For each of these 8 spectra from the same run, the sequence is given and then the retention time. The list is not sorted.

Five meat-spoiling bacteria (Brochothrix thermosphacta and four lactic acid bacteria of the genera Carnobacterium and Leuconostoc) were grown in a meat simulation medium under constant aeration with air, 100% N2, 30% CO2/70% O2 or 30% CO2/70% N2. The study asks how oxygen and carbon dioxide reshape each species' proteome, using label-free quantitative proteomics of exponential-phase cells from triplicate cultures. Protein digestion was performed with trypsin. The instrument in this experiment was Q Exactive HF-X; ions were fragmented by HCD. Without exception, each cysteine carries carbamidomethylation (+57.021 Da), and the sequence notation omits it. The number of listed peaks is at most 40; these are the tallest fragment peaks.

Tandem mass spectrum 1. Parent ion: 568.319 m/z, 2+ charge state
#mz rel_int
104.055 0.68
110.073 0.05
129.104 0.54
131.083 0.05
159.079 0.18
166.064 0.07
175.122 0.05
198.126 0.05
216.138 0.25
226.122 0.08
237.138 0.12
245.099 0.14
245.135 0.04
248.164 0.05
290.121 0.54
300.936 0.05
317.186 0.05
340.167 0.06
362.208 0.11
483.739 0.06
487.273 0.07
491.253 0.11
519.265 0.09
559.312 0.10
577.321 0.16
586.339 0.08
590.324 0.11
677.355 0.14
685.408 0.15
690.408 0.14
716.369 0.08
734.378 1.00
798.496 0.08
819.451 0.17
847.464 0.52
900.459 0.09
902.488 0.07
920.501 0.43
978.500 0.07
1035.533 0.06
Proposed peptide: SKTEIMSALR, probability 99%
Labelled peaks:
ion	m/z
Imm-M	104.055
y1	175.122
b2-H2O	198.126
b2	216.138
b3	317.186
b5	559.312
y5	577.321
y6	690.408
y7	819.451
y8-H2O	902.488
y8	920.501
Likely also present: TGMLGSVENTK, 2+, precursor 568.79. Ions: b2 159.079, y2 248.164, b3 290.121, y3 362.208, y4 491.253, y5 590.324, y6 677.355, y7 734.378, y8 847.464, y10 1035.533
tR = 36.8 min

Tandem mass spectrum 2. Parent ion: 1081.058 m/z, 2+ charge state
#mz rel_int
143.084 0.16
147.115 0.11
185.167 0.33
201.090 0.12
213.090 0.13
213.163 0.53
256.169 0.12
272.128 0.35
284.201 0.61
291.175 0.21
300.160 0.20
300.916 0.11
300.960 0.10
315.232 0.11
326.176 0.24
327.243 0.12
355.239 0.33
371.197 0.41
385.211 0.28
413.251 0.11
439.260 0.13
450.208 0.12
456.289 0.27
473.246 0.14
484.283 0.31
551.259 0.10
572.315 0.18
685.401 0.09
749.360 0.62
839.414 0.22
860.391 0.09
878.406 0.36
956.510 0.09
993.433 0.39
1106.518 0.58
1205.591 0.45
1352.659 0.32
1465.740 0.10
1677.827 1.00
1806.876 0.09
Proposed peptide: VLAAEPDLFVLDEPTTGMDK, probability 99%
Labelled peaks:
ion	m/z
internal-AA	143.084
y1	147.115
a2	185.167
internal-AE	201.090
internal-PD	213.090
b2	213.163
internal-LAA	256.169
internal-AAE	272.128
b3	284.201
internal-PTT	300.160
internal-PDL	326.176
a4	327.243
b4	355.239
internal-LAAE	385.211
y4	450.208
a5	456.289
internal-PDLF	473.246
b5	484.283
y5	551.259
internal-PDLFV	572.315
internal-PDLFVL	685.401
y7	749.360
y15^2	839.414
y8-H2O	860.391
y8	878.406
y9	993.433
y10	1106.518
y11	1205.591
y12	1352.659
y13	1465.740
y15	1677.827
y16	1806.876
tR = 59.6 min

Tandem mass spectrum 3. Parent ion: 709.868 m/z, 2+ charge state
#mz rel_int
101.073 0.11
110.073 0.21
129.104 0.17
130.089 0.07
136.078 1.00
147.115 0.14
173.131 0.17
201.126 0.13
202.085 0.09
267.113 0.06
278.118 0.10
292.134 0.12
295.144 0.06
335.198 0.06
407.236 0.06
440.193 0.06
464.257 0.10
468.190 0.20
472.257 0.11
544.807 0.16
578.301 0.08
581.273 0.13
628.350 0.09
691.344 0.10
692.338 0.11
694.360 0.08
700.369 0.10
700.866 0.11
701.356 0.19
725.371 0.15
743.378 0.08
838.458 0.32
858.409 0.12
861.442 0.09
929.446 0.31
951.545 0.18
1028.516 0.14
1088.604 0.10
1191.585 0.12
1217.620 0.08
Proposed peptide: NSEHILFNGPYK, probability 99%
Labelled peaks:
ion	m/z
Imm-H	110.073
y1-H2O	129.104
y1-NH3	130.089
Imm-Y	136.078
y1	147.115
b2	202.085
internal-EH	267.113
y3	407.236
a4	440.193
y4	464.257
b4	468.190
y9^2	544.807
y5	578.301
b5	581.273
b6	694.360
p-H2O^2	700.866
p-NH3^2	701.356
y6	725.371
y7	838.458
y8	951.545
y9	1088.604
tR = 41.0 min

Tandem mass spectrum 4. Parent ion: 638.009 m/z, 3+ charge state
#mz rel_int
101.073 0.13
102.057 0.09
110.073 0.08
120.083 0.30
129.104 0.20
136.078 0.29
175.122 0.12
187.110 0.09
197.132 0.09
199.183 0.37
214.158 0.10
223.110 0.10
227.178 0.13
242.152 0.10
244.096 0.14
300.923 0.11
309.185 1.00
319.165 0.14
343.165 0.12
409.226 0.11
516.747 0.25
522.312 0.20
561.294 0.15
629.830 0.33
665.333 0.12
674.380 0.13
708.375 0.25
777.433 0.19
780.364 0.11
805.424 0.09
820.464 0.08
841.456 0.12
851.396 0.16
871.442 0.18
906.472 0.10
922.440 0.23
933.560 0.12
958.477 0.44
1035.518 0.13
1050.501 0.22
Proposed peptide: EKLIENNISYADIYAR, probability 98%
Labelled peaks:
ion	m/z
a1	102.057
Imm-Y	136.078
y1	175.122
y3	409.226
y4	522.312
b11-NH3^2	629.830
y6	708.375
b7	841.456
y7	871.442
y8	958.477
Likely also present: LIQAADFDVER, 2+, precursor 638.84. Ions: b2 227.178, y5 665.333, y6 780.364, y8 922.440, y9 1050.501
tR = 46.5 min

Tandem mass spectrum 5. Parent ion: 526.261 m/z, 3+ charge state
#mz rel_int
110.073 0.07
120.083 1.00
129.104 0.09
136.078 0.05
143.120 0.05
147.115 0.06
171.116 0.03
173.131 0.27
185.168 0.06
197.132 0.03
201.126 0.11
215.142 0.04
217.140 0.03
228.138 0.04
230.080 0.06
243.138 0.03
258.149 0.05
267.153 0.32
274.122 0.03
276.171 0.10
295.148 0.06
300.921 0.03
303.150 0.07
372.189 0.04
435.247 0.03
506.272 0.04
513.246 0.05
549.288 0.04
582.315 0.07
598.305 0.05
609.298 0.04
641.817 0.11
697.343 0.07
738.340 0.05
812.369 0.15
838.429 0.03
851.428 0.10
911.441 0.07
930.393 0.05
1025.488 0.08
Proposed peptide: FFSGLNVDDFCKK, probability 99%
Labelled peaks:
ion	m/z
Imm-F	120.083
y1-H2O	129.104
internal-GL-CO	143.120
y1	147.115
internal-GL	171.116
internal-LN	228.138
internal-SGL	258.149
a2	267.153
b2	295.148
y3	435.247
y8^2	513.246
y4	582.315
y10^2	598.305
y11^2	641.817
y5	697.343
y6	812.369
y7	911.441
y8	1025.488
tR = 50.5 min

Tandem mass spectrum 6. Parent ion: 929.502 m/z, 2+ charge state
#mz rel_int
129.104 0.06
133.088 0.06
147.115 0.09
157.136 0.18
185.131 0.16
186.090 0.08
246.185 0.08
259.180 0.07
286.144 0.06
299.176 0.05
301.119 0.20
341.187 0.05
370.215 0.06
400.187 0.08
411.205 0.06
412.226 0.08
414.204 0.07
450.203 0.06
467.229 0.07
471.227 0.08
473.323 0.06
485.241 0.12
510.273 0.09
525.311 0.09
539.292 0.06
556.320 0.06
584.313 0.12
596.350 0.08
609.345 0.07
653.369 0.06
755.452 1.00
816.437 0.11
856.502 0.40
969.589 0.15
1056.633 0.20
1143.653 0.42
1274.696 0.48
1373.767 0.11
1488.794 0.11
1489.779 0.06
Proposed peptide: AIGQDVMSSLTPGQQVVK, probability 99%
Labelled peaks:
ion	m/z
y1-H2O	129.104
y1	147.115
a2	157.136
b2	185.131
internal-GQ	186.090
y2	246.185
internal-IGQ	299.176
internal-GQD	301.119
b4	370.215
internal-GQDV	400.187
internal-PGQQ	411.205
internal-IGQD	414.204
b5-H2O	467.229
b5	485.241
internal-PGQQV	510.273
a6	556.320
b6	584.313
internal-PGQQVV	609.345
y7	755.452
y8	856.502
y9	969.589
y11	1143.653
y12	1274.696
y13	1373.767
y14	1488.794
tR = 50.8 min

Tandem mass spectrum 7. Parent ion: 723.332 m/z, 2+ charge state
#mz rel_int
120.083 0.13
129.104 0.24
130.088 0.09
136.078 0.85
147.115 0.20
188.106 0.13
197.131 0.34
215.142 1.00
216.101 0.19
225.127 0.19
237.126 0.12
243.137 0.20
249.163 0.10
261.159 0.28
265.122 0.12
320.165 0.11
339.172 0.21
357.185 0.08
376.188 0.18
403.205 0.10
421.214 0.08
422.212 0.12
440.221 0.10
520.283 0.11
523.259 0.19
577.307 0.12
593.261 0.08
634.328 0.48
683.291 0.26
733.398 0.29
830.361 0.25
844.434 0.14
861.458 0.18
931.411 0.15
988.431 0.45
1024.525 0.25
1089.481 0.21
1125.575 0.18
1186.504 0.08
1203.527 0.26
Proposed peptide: EINTGTFCFDNK, probability 99%
Labelled peaks:
ion	m/z
Imm-F	120.083
y1-H2O	129.104
y1-NH3	130.088
y1	147.115
internal-NT-CO	188.106
a2	215.142
internal-NT	216.101
b2-H2O	225.127
b2	243.137
y2	261.159
b3-H2O	339.172
b3	357.185
y3	376.188
b4-H2O	440.221
y4	523.259
y10-H2O^2	593.261
y5	683.291
y6	830.361
y7	931.411
y8	988.431
y9	1089.481
y10-NH3	1186.504
y10	1203.527
Likely also present: VGYTYQVGGPFEK, 2+, precursor 722.87. Ions: b3 320.165, b4 421.214, y4 520.283, y5 577.307, y6 634.328, y7 733.398, y8 861.458, y9 1024.525, y10 1125.575
tR = 45.2 min

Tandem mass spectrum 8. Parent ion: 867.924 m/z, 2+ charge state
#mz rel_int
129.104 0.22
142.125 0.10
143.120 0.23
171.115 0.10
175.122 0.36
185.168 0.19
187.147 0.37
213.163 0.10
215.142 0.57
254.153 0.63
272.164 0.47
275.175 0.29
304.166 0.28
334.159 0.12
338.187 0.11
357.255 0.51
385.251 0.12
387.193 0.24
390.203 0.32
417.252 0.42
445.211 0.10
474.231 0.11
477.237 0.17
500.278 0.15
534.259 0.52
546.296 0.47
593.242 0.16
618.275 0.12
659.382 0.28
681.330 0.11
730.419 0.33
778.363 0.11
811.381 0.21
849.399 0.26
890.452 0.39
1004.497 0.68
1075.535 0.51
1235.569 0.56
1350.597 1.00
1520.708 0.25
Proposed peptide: ITGIDCANCALELER, probability 99%
Labelled peaks:
ion	m/z
internal-GI-CO	143.120
internal-GI	171.115
y1	175.122
a2	187.147
b2	215.142
b3-H2O	254.153
b3	272.164
y2	304.166
a4	357.255
b4	385.251
internal-TGID	387.193
y3	417.252
b5	500.278
y4	546.296
y5	659.382
y6	730.419
y14^2	811.381
y7	890.452
y8	1004.497
y9	1075.535
y10	1235.569
y11	1350.597
y13	1520.708
tR = 48.2 min